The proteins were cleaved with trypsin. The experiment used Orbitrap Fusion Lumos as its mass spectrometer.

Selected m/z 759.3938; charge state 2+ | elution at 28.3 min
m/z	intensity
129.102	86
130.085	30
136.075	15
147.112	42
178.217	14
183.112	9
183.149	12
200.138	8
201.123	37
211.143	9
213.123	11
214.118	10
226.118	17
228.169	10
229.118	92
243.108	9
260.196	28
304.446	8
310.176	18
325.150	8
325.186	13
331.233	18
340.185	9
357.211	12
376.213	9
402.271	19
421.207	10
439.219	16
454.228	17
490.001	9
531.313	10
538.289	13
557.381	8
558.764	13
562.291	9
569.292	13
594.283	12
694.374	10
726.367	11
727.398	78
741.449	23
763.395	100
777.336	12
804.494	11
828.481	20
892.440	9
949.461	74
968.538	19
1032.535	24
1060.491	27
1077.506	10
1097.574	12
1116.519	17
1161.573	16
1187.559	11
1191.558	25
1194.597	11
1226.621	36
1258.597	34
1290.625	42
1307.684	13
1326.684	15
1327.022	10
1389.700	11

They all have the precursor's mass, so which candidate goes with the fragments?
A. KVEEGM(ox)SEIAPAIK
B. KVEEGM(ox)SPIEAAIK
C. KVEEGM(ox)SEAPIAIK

B = KVEEGM(ox)SPIEAAIK.

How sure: 99%
Peak assignments: {"129.102": "y1-18", "130.085": "y1-17", "147.112": "y1", "211.143": "b2-17", "228.169": "b2", "260.196": "y2", "331.233": "y3", "340.185": "b3-17", "357.211": "b3", "402.271": "y4", "531.313": "y5", "558.764": "b10(2+)", "594.283": "b11(2+)", "727.398": "parent-64(2+)", "741.449": "y7", "777.336": "b7", "828.481": "y8", "968.538": "y10-64", "1032.535": "y10", "1097.574": "y11-64", "1116.519": "b10", "1161.573": "y11", "1187.559": "b11", "1194.597": "b12-64", "1226.621": "y12-64", "1258.597": "b12", "1290.625": "y12", "1307.684": "b13-64", "1389.700": "y13"}